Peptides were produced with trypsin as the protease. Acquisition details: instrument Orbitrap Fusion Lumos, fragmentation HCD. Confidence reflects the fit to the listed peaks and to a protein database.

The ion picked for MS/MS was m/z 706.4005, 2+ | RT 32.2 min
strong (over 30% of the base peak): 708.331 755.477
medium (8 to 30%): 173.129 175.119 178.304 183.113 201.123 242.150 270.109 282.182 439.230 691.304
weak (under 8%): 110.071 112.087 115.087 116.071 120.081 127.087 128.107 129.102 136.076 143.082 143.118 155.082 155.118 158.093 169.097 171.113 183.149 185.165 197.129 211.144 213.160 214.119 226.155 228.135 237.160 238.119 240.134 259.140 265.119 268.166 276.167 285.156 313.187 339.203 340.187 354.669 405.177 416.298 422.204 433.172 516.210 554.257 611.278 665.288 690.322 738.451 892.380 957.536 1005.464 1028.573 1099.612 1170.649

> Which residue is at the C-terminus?
R = arginine.

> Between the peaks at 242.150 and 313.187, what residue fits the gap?
The distance between the peaks is 71.037, which fits the residue mass of alanine (A), 71.037.

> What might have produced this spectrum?
1. AAVAAASDPLEKLR (confidence 99%)

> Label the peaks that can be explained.
112.087 [Imm-R-NH3] | 115.087 [a2] | 143.082 [b2] | 158.093 [y1-NH3] | 175.119 [y1] | 214.119 [internal AAA] | 242.150 [b3] | 313.187 [b4] | 340.187 [internal PLE] | 416.298 [y3] | 738.451 [y6-NH3] | 755.477 [y6] | 957.536 [y8] | 1028.573 [y9] | 1099.612 [y10] | 1170.649 [y11]

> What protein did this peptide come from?
EF-hand domain-containing protein (O3P69_014047, A0AAW0SU72), residues 52 to 65.

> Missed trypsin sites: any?
missed=1; after K12.

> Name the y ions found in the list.
y1, y3, y6, y8, y9, y10 and y11.

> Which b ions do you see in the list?
b2, b3 and b4.